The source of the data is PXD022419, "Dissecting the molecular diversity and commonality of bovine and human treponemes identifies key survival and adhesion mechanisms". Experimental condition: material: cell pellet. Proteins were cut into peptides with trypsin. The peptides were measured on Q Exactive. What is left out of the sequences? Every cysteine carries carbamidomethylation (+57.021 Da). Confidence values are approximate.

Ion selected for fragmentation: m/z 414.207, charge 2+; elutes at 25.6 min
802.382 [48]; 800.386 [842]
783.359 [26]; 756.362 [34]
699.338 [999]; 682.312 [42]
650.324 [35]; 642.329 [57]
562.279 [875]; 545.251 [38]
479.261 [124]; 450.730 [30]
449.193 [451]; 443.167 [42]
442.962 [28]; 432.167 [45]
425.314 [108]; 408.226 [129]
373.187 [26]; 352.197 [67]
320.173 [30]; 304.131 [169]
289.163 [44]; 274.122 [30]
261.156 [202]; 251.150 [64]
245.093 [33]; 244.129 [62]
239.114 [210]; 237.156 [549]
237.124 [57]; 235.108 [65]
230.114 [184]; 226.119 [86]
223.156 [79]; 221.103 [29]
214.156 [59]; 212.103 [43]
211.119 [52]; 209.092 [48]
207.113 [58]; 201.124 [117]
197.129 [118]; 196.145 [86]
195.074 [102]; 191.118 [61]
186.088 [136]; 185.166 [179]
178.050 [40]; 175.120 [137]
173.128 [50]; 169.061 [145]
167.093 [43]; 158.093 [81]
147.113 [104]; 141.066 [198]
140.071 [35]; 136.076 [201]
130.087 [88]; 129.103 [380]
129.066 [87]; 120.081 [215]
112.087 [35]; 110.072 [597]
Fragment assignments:
147.113 y1
261.156 y2
408.226 y3
479.261 y4
642.329 y5
756.362 y6
186.088 b2
129.103 y1-H2O
130.087 y1-NH3
244.129 y2-NH3
169.061 b2-NH3
158.093 a2
120.081 immonium F
136.076 immonium Y
Suggested sequence: ANYAFNK, probability 99%
PTMs: none
Molecular formula: C38H54N10O11
Theoretical neutral mass: 826.3974 Da
Matched intensity: 21%
Cleavages seen: 6 of 6
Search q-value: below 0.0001
Source protein: Glycogen debranching protein GlgX (glgX, A0A0B7GWI8)
Residues: 250-256
Precursor neutral mass: 826.399 Da
Order taken from the database: none
Probably mixed in: TQIVTHLCNR (3+, m/z 414.55): y1 175.120, b2 230.114, y2 289.163, y3 449.193, y4 562.279, y5 699.338, y6 800.386